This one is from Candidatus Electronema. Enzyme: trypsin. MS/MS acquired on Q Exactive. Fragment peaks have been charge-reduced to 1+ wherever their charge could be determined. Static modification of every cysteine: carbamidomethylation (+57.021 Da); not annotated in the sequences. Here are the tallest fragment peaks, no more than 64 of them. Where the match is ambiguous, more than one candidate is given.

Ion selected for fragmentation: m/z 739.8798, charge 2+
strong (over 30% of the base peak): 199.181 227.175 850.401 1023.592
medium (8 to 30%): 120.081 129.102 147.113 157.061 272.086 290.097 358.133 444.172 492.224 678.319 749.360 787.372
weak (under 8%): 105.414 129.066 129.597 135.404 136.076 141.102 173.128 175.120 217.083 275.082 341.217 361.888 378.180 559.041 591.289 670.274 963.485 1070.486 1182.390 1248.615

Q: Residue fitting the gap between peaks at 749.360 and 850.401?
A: Taking the difference yields 101.041, in agreement with threonine (T), residue mass 101.048.

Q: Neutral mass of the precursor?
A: Take the m/z, subtract 1.00728, multiply what remains by 2, and you get 1477.745 Da.

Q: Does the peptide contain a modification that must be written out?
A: No modifications to list.

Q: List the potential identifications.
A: LLSSDITASVNCAK, 99%

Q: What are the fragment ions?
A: a2 at 199.181, y8 at 850.401, b2 at 227.175, y4 at 492.224, internal-SSD-H2O at 272.086, y6 at 678.319, y1 at 147.113, y7 at 749.360, y1-H2O at 129.102, internal-SSD at 290.097, y5 at 591.289, y9 at 963.485, y3 at 378.180, internal-NC at 275.082

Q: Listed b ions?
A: b2.

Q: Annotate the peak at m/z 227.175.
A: The identity of the m/z 227.175 peak is b2: the first 2 residues (LL), charge 1+.

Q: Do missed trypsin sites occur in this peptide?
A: None present.

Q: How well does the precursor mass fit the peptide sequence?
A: The mass error is +0.3 ppm, as the calculated m/z is 739.8796.